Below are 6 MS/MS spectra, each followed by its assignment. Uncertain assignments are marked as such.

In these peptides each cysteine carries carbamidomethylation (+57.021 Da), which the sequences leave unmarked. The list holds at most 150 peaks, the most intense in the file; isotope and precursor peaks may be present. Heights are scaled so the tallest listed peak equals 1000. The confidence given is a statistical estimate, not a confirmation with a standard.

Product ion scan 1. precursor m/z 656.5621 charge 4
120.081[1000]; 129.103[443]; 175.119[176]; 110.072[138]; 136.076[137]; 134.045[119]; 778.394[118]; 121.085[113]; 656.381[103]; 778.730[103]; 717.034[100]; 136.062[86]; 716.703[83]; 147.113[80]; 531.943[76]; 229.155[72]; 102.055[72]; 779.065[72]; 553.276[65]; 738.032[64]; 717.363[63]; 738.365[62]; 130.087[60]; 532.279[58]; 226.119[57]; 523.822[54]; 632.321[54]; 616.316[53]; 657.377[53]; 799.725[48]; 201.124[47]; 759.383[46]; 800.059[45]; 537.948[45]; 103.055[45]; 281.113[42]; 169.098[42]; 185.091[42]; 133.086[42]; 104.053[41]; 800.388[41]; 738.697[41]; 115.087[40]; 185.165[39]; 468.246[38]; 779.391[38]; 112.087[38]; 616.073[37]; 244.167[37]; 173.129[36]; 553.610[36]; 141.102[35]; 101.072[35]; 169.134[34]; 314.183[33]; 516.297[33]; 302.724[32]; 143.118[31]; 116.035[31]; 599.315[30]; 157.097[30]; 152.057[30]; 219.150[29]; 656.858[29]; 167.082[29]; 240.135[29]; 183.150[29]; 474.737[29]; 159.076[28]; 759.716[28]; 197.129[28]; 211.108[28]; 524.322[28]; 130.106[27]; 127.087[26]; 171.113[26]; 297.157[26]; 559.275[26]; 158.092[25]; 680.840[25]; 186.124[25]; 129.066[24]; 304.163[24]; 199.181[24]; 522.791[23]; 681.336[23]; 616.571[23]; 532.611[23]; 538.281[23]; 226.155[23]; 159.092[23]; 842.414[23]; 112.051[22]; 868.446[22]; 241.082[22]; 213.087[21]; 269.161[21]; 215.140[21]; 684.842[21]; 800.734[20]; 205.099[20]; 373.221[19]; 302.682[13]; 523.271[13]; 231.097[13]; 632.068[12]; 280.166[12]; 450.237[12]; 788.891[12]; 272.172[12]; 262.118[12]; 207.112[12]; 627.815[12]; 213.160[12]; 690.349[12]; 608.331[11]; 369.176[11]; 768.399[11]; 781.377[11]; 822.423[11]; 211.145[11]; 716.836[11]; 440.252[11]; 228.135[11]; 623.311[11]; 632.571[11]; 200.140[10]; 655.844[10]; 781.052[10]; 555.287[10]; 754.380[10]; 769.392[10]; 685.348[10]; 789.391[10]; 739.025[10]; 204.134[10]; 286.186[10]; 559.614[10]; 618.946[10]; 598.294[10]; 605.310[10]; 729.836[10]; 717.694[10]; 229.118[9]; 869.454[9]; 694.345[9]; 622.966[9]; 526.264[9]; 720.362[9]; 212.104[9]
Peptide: KGGAPSLAADS[Phospho]RPSSVRPEAAM[Oxidation]SER
Match confidence: 40%
Could also be: KGGAPS[Phospho]LAADSRPSSVRPEAAM[Oxidation]SER (20%); KGGAPSLAADSRPSSVRPEAAM[Oxidation]S[Phospho]ER (10%); KGGAPSLAADSRPSS[Phospho]VRPEAAM[Oxidation]SER (10%)
The fragments leave the site open.
Neutral mass: 2622.219 Da
Peak annotations, assuming the first:
y1 175.119
E immonium 102.055
b3-NH3 226.119
b2-NH3 169.098
M immonium 104.053
R-NH3 immonium 112.087
b4 314.183
b4-NH3 297.157
y1-NH3 158.092
b2 186.124
y2 304.163
b10 868.446
parent-H3PO4 4+ 632.068
b16 2+ 781.377
y13 2+ 716.836
a4 286.186
b10 isotope 869.454

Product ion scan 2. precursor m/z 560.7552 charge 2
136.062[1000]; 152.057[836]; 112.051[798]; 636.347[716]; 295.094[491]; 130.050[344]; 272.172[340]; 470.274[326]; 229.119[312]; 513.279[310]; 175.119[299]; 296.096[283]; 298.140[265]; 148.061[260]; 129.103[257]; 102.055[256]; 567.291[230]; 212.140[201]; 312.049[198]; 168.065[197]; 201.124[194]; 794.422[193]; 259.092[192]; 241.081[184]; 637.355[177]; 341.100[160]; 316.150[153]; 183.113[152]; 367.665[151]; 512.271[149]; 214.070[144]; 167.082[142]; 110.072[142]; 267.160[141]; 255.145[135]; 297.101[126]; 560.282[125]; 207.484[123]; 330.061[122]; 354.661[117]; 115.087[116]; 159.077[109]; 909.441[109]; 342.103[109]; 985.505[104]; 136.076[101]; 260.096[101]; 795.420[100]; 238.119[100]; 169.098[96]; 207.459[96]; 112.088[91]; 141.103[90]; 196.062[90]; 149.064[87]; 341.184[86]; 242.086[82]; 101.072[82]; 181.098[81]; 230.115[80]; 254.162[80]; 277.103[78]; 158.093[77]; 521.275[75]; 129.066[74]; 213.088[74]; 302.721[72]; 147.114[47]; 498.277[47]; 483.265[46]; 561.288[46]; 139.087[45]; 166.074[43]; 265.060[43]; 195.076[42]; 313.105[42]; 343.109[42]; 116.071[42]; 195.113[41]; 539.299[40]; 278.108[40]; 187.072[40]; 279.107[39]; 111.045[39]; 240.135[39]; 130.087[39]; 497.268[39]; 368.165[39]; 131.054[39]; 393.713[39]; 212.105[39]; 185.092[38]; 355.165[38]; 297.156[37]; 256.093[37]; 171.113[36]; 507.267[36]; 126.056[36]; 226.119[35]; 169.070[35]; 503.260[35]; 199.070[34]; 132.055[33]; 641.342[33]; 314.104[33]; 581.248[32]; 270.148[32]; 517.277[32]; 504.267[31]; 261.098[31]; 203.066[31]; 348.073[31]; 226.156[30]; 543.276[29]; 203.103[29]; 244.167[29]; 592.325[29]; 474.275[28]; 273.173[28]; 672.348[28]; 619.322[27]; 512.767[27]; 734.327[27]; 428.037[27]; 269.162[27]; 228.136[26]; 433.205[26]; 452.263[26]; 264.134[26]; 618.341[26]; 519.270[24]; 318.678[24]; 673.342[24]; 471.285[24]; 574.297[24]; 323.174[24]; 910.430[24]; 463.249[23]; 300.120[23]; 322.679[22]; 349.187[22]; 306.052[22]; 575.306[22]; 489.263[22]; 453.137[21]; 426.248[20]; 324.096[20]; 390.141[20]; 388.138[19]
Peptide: LDSAPS[Phospho]PTPR
Match confidence: 99%
Modified residues: phosphorylation on S6
Share of listed intensity explained: 25%
Backbone bonds with an ion: 6 of 9
Taxon: Neurospora crassa
Neutral mass: 1119.496 Da
Peak annotations:
y6-H3PO4 636.347
y2 272.172
y4 470.274
b2 229.119
y1 175.119
b3-H2O 298.140
a2 201.124
y8-H3PO4 794.422
y6-H3PO4 isotope 637.355
b3 316.150
y6 2+ 367.665
y2-NH3 255.145
y9-H3PO4 909.441
y8-H3PO4 isotope 795.420
R-NH3 immonium 112.088
y2-H2O 254.162
y1-NH3 158.093
y5-H3PO4 539.299
y6 2+ isotope 368.165
y5-H3PO4 2+ 270.148
y2 isotope 273.173
y6 734.327
y4-H2O 452.263
y6-H3PO4 2+ 318.678

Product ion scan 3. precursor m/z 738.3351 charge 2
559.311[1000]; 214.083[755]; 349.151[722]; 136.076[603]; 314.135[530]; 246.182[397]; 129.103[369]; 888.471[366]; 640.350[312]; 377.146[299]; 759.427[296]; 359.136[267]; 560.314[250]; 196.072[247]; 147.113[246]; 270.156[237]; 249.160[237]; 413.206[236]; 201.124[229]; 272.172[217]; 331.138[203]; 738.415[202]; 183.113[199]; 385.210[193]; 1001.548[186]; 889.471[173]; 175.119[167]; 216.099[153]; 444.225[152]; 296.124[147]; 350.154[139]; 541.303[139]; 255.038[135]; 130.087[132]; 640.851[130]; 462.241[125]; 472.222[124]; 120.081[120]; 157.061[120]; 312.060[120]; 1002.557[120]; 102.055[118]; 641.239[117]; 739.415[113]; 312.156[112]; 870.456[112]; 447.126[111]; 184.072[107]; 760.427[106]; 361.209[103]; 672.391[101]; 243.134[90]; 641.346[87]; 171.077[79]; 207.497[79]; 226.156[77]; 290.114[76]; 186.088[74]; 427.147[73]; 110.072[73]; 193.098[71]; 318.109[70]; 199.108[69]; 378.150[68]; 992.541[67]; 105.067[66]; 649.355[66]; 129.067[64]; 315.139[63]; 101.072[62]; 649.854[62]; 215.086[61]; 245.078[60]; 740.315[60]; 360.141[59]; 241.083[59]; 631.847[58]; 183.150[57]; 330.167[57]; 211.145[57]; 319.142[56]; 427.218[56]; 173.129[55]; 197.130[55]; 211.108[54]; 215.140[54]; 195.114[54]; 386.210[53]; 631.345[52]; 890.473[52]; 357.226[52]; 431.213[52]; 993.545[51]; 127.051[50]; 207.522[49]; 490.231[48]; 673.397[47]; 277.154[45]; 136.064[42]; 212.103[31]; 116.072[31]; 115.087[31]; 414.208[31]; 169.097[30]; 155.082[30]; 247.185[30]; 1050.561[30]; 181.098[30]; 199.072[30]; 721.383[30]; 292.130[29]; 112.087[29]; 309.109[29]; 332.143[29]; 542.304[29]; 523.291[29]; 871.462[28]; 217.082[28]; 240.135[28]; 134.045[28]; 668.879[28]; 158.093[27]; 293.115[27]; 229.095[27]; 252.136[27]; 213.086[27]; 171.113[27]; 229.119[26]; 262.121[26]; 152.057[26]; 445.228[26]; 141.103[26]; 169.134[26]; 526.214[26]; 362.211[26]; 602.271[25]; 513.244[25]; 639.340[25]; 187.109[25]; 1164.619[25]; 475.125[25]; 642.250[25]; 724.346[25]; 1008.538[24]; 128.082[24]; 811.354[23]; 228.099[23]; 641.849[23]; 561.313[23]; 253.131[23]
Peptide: SS[Phospho]GYIESLPTDVK
Match confidence: 70%
Could also be: S[Phospho]SGYIESLPTDVK (30%)
The fragments leave the site open.
Taxon: Neurospora crassa
Neutral mass: 1474.656 Da
Peak annotations, assuming the first:
y5 559.311
b3-H3PO4 214.083
Y immonium 136.076
PTD internal 314.135
y2 246.182
y1-H2O 129.103
y8 888.471
b4-H3PO4 377.146
y7 759.427
y5 isotope 560.314
y1 147.113
PTDV internal 413.206
y9 1001.548
y8 isotope 889.471
PTD-H2O internal 296.124
y5-H2O 541.303
b2 255.038
y1-NH3 130.087
b2-H3PO4 157.061
b3 312.060
y9 isotope 1002.557
E immonium 102.055
IES-H2O internal 312.156
y8-H2O 870.456
a4 447.126
y7 isotope 760.427
y3 361.209
y6 672.391
b4-H3PO4 isotope 378.150
PTD internal isotope 315.139
b3-H3PO4 isotope 215.086
IES internal 330.167
ESLP internal 427.218
y8 2nd isotope 890.473
b5-H3PO4 490.231
y6 isotope 673.397
PTDV internal isotope 414.208
y2 isotope 247.185
y5-H2O isotope 542.304
y8-H2O isotope 871.462
y3 isotope 362.211
y10 1164.619
b4 475.125
y5 2nd isotope 561.313

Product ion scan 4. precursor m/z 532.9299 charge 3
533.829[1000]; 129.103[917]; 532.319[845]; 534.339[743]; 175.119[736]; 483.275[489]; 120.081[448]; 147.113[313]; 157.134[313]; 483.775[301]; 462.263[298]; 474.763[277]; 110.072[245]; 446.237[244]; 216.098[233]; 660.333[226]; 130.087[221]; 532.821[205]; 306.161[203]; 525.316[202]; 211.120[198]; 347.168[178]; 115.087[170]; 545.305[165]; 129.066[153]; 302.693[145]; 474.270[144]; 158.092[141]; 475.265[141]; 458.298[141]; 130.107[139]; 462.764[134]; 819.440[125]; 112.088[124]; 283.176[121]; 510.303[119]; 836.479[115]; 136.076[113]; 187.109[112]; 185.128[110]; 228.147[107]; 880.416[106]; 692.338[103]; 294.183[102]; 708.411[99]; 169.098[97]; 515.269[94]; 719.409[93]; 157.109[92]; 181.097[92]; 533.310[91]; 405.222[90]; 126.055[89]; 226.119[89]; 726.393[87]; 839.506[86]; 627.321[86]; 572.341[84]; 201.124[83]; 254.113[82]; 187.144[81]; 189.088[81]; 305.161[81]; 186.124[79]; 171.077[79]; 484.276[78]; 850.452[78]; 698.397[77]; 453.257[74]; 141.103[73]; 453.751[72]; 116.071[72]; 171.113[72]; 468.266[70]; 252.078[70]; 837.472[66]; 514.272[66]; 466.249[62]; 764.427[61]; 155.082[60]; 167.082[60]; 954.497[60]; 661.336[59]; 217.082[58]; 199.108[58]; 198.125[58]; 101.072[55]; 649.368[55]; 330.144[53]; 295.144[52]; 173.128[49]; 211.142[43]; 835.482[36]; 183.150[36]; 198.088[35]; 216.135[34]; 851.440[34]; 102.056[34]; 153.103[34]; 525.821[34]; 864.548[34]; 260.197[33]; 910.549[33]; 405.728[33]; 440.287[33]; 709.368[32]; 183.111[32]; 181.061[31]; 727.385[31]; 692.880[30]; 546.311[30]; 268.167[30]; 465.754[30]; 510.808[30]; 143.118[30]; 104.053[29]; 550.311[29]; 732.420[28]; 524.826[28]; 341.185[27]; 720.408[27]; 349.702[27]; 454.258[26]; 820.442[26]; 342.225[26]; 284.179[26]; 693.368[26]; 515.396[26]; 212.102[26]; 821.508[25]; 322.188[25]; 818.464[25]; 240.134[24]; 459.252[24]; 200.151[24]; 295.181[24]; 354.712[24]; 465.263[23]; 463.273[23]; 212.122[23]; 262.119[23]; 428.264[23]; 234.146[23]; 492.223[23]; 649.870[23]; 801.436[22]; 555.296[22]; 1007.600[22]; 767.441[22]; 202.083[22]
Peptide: NSSRLS[Phospho]VIDVVGDR
Match confidence: 85%
Could also be: NSS[Phospho]RLSVIDVVGDR (10%)
The fragments leave the site open.
Modified residues: phosphorylation on S6
Share of listed intensity explained: 14%
Backbone bonds with an ion: 6 of 13
Taxon: Neurospora crassa
Neutral mass: 1595.768 Da
Peak annotations, assuming the first:
y1 175.119
y4 446.237
y6 660.333
y3 347.168
y5 545.305
y1-NH3 158.092
R-NH3 immonium 112.088
y1-H2O 157.109
b7-H3PO4 726.393
b6-H3PO4 627.321
b9-H3PO4 954.497
y6 isotope 661.336
y12-H3PO4 2+ 649.368
y3-NH3 330.144
y13-H3PO4 2+ 692.880
y5 isotope 546.311
y12-H3PO4 2+ isotope 649.870
b2 202.083

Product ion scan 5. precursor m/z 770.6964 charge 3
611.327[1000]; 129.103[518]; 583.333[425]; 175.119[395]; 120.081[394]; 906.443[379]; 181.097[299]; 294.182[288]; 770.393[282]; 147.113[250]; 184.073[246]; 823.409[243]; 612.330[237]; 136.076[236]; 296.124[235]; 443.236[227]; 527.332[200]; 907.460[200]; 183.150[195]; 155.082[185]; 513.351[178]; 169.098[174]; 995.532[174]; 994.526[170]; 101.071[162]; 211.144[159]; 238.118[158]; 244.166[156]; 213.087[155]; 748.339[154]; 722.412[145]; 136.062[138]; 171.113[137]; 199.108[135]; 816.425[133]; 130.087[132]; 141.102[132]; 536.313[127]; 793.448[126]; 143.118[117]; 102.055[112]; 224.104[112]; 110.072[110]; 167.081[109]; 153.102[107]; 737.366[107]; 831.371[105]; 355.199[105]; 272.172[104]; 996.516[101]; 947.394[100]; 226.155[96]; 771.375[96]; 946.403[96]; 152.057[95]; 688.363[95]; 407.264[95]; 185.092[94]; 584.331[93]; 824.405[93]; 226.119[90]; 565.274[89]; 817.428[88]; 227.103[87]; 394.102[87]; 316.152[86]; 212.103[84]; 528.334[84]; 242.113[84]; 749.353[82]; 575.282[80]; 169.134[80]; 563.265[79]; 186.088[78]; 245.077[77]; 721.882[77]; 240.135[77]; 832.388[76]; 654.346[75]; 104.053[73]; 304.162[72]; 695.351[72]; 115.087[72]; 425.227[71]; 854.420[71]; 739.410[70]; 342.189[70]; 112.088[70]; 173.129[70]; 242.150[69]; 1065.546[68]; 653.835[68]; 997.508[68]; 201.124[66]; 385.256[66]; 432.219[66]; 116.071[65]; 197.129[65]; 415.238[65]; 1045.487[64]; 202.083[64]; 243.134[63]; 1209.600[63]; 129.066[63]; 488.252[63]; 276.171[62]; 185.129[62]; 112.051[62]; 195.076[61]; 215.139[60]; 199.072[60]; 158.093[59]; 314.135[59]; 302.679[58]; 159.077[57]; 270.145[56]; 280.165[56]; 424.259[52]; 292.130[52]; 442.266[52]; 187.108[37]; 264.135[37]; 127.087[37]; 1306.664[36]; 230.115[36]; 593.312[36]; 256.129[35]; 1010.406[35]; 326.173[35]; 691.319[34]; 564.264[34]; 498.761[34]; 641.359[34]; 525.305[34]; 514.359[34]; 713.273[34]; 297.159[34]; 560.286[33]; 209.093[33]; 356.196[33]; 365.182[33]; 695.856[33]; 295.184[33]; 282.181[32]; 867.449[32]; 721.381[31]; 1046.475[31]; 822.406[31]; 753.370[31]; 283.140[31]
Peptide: RGQTPAPDT[Phospho]PGSASNASVEIFK
Match confidence: 98%
Modified residues: phosphorylation on T9
Share of listed intensity explained: 39%
Backbone bonds with an ion: 14 of 21
Taxon: Neurospora crassa
Neutral mass: 2309.067 Da
Peak annotations:
b6 611.327
y1-H2O 129.103
a6 583.333
F immonium 120.081
b9-H3PO4 906.443
y2 294.182
y1 147.113
b8 823.409
b6 isotope 612.330
b4 443.236
y9 isotope 995.532
y9 994.526
Q immonium 101.071
y6 722.412
y1-NH3 130.087
y4 536.313
y7 793.448
E immonium 102.055
PGS-H2O internal 224.104
y3 407.264
a6 isotope 584.331
b8 isotope 824.405
PDT[Phospho] internal 394.102
SVE internal 316.152
PGS internal 242.113
y14-H3PO4 2+ 695.351
b4-H2O 425.227
b3 342.189
R-NH3 immonium 112.088
y10 1065.546
y13 2+ 653.835
y12 1209.600
y2-H2O 276.171
TPA internal 270.145
y13 1306.664
b6-H2O 593.312
b6-H2O 2+ 297.159
y14-H3PO4 2+ isotope 695.856
y2 isotope 295.184

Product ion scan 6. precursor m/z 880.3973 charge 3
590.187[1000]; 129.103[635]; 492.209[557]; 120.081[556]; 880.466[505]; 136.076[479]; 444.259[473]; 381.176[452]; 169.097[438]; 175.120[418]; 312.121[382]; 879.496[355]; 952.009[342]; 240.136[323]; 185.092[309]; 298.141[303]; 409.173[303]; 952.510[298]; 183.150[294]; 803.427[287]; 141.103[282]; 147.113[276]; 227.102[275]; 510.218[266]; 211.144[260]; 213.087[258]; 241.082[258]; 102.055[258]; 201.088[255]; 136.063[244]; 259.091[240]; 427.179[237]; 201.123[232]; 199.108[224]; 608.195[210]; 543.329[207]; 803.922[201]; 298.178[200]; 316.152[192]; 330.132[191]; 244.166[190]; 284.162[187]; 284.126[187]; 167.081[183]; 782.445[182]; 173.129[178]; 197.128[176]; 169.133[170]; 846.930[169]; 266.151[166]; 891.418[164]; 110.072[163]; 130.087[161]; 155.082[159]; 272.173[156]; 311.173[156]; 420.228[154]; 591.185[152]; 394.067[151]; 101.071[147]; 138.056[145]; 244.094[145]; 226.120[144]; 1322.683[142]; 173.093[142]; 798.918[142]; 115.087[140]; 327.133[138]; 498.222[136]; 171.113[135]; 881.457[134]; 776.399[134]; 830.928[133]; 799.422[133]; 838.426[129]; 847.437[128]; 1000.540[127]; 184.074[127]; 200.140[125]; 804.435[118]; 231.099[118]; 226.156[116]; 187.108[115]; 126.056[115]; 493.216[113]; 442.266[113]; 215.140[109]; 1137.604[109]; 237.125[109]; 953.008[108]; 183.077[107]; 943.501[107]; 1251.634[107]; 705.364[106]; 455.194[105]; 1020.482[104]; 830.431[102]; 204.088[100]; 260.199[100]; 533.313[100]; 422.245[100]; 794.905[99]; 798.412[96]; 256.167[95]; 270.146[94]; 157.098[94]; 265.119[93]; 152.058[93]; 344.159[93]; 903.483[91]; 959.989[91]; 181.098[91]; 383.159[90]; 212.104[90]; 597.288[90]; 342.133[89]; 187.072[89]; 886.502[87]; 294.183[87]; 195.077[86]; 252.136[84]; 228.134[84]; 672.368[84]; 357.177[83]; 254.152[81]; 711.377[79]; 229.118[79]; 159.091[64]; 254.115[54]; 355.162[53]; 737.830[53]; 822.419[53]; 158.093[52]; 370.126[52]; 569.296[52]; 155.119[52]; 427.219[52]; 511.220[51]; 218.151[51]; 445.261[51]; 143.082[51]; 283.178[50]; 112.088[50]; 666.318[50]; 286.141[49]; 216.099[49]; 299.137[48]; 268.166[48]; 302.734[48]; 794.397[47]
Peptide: EAEEETVTYLPDNQEDAGDLCLK
Match confidence: 90%
Modified residues: only the fixed ones
Share of listed intensity explained: 16%
Backbone bonds with an ion: 11 of 22
Taxon: Neurospora crassa
Neutral mass: 2638.170 Da
Peak annotations:
y1-H2O 129.103
Y immonium 136.076
b3-H2O 312.121
y1 147.113
a1 102.055
b2 201.088
b3 330.132
y8 891.418
y1-NH3 130.087
y3 420.228
Q immonium 101.071
a2 173.093
y7 776.399
b2-H2O 183.077
y6 705.364
y9 1020.482
y2 260.199
y4 533.313
y13 2+ 737.830

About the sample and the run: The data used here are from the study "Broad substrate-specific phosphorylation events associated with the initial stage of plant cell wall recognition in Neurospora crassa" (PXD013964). The biological source of the sample is Neurospora crassa. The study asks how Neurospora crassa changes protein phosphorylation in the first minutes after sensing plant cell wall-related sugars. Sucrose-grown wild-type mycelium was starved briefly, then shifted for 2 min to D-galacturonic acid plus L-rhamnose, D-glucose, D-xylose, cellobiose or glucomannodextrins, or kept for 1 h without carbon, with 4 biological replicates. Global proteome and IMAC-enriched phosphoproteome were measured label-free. Proteins were digested with trypsin. The spectra were recorded on Q Exactive.